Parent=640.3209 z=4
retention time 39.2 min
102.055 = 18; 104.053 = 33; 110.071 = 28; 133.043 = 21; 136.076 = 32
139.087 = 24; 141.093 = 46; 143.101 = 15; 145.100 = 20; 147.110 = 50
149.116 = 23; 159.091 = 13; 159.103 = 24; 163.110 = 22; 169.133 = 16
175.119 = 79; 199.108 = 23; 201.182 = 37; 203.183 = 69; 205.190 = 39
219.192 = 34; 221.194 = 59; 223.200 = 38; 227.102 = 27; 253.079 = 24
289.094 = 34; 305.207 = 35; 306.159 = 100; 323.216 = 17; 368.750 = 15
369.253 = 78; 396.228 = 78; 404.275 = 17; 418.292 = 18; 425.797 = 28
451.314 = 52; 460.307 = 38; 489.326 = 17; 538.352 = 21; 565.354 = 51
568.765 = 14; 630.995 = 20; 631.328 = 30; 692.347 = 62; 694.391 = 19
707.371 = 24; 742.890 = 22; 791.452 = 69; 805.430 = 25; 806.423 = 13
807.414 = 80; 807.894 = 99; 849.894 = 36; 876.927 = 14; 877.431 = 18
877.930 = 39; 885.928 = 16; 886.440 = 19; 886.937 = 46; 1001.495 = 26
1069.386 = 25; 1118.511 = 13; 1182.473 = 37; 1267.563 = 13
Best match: (itraq8)-GQSDIEDSMIC(cam)AGVPEGGK(itraq8) (90%)
Mods: an iTRAQ 8-plex tag on the N-terminus, carbamidomethylation on C11 and an iTRAQ 8-plex tag on K19 | Formula: C92[13C]14H176N28[15N]2O38S2 | Monoisotopic mass: 2557.2614 Da | Bond coverage: 7 of 18 | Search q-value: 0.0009 | Precursor neutral mass: 2557.254 Da | Order taken from the database: G1-D4, E6-M9, I10-V14
Identified fragments: 102.055 imm E, 104.053 imm M, 133.043 imm C(cam), 305.207 intact tag, 396.228 y5²⁺, 451.314 y1, 565.354 y3, 692.347 b4, 694.391 y4, 791.452 y5, 805.430 b5, 1118.511 b8-H2O, 1267.563 b9

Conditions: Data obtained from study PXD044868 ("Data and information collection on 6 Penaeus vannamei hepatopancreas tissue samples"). The sample was prepared from Penaeus vannamei. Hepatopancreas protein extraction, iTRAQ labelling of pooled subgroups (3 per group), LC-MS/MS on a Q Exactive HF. The sample was digested using trypsin. Spectra were acquired on Q Exactive HF.